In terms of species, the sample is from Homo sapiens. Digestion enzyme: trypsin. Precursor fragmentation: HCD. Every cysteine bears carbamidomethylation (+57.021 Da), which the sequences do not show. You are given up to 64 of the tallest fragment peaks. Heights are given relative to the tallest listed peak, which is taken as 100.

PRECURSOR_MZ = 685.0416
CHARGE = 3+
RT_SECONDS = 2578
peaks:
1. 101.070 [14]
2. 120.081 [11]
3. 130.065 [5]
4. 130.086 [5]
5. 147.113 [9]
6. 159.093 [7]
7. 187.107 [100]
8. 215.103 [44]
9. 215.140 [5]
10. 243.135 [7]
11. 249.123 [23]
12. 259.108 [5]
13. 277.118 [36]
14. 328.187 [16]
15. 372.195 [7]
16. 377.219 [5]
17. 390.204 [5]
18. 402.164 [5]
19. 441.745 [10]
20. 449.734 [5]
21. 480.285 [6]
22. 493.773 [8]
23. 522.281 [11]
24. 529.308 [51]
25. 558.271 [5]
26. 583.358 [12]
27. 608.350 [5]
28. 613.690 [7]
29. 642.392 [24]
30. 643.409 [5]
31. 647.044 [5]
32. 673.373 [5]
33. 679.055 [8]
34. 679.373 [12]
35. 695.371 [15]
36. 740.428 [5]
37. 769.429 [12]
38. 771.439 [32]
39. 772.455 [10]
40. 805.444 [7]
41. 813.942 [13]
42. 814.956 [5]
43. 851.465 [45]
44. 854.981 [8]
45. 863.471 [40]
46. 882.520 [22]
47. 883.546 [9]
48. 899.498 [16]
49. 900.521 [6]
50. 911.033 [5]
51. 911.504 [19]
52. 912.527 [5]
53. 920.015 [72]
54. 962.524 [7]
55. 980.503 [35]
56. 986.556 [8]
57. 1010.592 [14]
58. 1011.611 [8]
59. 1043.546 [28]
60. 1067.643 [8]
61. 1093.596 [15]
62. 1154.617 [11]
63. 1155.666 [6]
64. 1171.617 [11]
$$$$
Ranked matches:
- DVLVRWLQGSQELPREK 99%
Monoisotopic mass: 2052.1116 Da | Error: -4.2 ppm | Intensity explained: 65% | Bonds covered: 13 of 16 | Measured neutral mass: 2052.103 Da | Order taken from the database: D1-V2, P14-E16
Annotation:
101.070	immonium Q
130.086	y1-NH3
147.113	y1
159.093	immonium W
187.107	a2
215.103	b2
215.140	int(EL-CO)
243.135	int(EL)
328.187	b3
377.219	y6-H2O 2+
402.164	int(GSQE)
441.745	y7-NH3 2+
493.773	y8 2+
522.281	y9 2+
529.308	y4
583.358	b5
642.392	y5
679.373	p-NH3 3+
769.429	b6
771.439	y6
813.942	y13 2+
863.471	y14 2+
882.520	b7
899.498	y7
911.504	y15-NH3 2+
920.015	y15 2+
1010.592	b8
1043.546	y9
1154.617	b10
1171.617	y10